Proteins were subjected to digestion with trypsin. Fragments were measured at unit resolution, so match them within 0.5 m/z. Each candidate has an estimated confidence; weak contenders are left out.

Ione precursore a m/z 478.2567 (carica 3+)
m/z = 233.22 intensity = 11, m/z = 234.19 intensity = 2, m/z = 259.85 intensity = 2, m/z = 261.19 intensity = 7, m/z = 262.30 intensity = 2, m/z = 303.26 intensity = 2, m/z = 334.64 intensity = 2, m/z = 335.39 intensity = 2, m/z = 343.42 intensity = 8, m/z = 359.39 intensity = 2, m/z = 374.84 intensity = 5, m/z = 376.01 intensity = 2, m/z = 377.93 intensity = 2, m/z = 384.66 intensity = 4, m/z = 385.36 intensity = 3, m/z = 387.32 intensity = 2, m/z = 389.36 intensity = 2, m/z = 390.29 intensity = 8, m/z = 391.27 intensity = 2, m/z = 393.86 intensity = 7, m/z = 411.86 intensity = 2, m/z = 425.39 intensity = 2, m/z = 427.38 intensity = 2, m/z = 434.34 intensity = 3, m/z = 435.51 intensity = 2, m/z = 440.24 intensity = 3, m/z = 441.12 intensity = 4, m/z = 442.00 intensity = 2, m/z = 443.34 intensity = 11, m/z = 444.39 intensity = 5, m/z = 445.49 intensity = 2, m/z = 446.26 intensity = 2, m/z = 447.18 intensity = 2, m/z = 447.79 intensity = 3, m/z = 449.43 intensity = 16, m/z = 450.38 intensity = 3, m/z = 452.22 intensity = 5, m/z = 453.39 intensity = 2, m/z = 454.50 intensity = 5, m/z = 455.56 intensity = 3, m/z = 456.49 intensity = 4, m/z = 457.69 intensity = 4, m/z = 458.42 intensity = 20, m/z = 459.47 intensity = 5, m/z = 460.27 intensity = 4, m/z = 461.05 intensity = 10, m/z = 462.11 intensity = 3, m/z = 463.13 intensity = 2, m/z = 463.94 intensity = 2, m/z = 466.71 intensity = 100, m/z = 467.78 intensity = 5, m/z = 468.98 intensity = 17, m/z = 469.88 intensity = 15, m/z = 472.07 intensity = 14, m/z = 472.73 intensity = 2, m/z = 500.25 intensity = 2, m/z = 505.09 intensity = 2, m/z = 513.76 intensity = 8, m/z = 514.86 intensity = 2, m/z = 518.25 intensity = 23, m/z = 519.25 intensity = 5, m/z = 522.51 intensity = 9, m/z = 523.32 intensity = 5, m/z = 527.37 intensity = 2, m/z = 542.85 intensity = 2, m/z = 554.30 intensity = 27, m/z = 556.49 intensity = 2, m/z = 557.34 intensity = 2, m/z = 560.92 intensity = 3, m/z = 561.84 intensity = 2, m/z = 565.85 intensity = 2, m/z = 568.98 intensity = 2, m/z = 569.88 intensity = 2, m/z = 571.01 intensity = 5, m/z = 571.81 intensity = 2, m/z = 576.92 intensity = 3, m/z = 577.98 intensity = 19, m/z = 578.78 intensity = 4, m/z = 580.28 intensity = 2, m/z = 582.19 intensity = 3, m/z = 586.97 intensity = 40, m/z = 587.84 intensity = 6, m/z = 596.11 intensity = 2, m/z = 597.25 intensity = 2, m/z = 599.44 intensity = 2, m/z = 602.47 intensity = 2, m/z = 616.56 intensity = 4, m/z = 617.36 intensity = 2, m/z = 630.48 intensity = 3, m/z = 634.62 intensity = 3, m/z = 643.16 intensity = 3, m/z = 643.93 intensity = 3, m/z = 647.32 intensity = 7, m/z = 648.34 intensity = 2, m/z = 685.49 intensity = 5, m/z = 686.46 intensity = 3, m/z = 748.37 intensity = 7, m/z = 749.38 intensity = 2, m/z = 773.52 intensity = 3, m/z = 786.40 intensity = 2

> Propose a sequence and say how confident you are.
FIKPAQTEQSQR
Conf.: confident
Other possibilities: none

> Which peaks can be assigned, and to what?
a2 (233.22); b2 (261.19); b6^2+ (343.42); b3 (389.36); y3 (390.29); y3 M+1 (391.27); b8-18^2+ (449.43); b8^2+ (458.42); y4 (518.25); y4 M+1 (519.25); b9^2+ (522.51); y10-18^2+ (577.98); y10^2+ (586.97); y5 (647.32); y5 M+1 (648.34); b6 (685.49); b6 M+1 (686.46); y6 (748.37); y6 M+1 (749.38); b7 (786.40)

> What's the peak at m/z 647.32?
m/z 647.32 represents y5, namely the last 5 residues (EQSQR), charge 1+.

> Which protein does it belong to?
Acyl-coenzyme A oxidase (A0A8W8ND23), residues 646 to 657; it is shared, with other genes numbering 2.